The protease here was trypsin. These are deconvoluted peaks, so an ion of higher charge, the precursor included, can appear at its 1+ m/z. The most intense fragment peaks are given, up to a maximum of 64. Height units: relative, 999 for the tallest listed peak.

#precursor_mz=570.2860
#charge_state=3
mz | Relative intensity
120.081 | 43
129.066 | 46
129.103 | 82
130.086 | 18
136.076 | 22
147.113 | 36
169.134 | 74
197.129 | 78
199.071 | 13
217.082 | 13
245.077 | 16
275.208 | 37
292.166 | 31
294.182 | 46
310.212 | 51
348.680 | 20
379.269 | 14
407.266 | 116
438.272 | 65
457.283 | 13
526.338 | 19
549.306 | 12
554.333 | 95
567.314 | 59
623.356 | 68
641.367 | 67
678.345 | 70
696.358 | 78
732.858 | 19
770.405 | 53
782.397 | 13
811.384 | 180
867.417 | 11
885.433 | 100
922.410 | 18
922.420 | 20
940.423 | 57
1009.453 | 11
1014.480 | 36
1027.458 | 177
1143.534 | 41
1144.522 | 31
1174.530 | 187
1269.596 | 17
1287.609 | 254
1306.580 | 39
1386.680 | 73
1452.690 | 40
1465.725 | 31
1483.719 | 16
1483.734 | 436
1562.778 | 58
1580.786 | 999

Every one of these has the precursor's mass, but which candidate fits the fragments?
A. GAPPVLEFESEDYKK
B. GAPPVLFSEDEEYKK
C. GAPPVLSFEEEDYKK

B, namely GAPPVLFSEDEEYKK.

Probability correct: 0.99
Peak identities: 147.113 y1; 275.208 y2; 438.272 y3; 567.314 y4; 696.358 y5; 348.680 y5(2+); 811.384 y6; 940.423 y7; 1027.458 y8; 1174.530 y9; 1287.609 y10; 1386.680 y11; 1483.734 y12; 1580.786 y13; 129.066 b2; 129.103 y1-18; 130.086 y1-17; 549.306 y4-18; 678.345 y5-18; 922.420 y7-18; 1009.453 y8-18; 1269.596 y10-18; 1465.725 y12-18; 1562.778 y13-18; 169.134 PV-28 internal; 197.129 PV internal; 199.071 SE-18 internal; 217.082 SE internal; 245.077 ED internal; 292.166 YK internal; 294.182 PPV internal; 310.212 PVL internal; 407.266 PPVL internal; 457.283 PVLF internal; 554.333 PPVLF internal; 641.367 PPVLFS internal; 120.081 immonium F; 136.076 immonium Y